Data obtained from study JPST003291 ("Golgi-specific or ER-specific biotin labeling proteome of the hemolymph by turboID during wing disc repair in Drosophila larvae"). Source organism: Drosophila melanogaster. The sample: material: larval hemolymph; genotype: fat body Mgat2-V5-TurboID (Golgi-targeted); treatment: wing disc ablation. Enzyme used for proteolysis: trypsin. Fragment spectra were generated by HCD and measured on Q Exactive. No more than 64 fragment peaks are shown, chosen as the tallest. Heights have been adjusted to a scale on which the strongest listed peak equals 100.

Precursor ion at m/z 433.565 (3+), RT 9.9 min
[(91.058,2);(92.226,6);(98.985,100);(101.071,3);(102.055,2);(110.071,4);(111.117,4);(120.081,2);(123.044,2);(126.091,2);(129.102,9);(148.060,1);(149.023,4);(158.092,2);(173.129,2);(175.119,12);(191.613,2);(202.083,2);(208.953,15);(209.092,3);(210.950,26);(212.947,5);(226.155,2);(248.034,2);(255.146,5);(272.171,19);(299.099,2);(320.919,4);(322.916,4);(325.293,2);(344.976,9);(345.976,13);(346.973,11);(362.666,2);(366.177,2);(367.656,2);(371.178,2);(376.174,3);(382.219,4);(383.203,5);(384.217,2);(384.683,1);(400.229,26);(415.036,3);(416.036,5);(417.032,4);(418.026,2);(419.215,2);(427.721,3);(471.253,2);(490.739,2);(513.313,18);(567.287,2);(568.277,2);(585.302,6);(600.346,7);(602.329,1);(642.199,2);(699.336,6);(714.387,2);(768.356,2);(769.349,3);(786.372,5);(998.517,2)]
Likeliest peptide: KPGTSNNSIQPR
Match confidence: 0.99
Lower-ranked matches: -
PTMs: none; Calculated monoisotopic mass: 1297.6739 Da; Backbone bonds with an ion: 8 of 11; Source protein: GH14572p (Gbp2, Q7K533); Protein positions: 315-326; Species: Drosophila melanogaster; Observed mass: 1297.673 Da; Order taken from the database: K1-P2, G3-S5
Annotated peaks: 101.071 = immonium Q, 158.092 = y1-NH3, 175.119 = y1, 226.155 = b2, 255.146 = y2-NH3, 272.171 = y2, 382.219 = y3-H2O, 383.203 = y3-NH3, 384.683 = b8-H2O++, 400.229 = y3, 471.253 = b5, 513.313 = y4, 567.287 = b6-H2O, 568.277 = b6-NH3, 585.302 = b6, 600.346 = y5, 699.336 = b7, 714.387 = y6, 768.356 = b8-H2O, 769.349 = b8-NH3, 786.372 = b8